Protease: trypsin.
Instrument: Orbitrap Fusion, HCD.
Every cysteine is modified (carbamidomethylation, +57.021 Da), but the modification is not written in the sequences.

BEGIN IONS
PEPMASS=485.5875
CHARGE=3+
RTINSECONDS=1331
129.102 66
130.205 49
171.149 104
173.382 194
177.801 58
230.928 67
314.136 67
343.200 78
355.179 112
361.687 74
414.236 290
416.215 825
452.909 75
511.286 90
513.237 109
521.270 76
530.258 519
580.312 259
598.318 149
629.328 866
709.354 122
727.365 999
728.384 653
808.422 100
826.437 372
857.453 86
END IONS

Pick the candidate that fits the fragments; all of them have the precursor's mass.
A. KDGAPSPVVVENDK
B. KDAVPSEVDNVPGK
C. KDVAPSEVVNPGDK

Selected: C, KDVAPSEVVNPGDK.

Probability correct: 99%
What each peak is: 129.102 [y1-18] | 314.136 [internal-PSE] | 343.200 [b3] | 355.179 [b7-18^2] | 414.236 [b4] | 416.215 [y4] | 511.286 [b5] | 513.237 [y5-17] | 521.270 [y10^2] | 530.258 [y5] | 580.312 [b6-18] | 598.318 [b6] | 629.328 [y6] | 709.354 [b7-18] | 727.365 [b7] | 728.384 [y7] | 808.422 [b8-18] | 826.437 [b8] | 857.453 [y8]